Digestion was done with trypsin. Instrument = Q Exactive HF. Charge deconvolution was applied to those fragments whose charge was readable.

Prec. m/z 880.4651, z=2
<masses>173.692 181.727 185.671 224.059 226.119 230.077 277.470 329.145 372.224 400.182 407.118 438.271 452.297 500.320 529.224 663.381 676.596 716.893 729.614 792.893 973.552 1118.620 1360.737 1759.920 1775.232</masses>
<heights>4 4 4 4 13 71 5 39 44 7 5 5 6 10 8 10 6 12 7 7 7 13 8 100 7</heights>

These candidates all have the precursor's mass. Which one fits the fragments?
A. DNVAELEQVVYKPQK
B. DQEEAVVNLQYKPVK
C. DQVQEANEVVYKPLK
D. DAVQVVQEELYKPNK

Candidate A. The b and y ion matches total 9 for A, 1 for B, 0 for C and 0 for D.

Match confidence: near certain, 99%
Fragment annotation: 226.119 int(PQ); 230.077 b2; 329.145 b3; 372.224 y3; 400.182 b4; 500.320 y4; 529.224 b5; 663.381 y5; 1118.620 y9; 1360.737 y11; 1759.920 precursor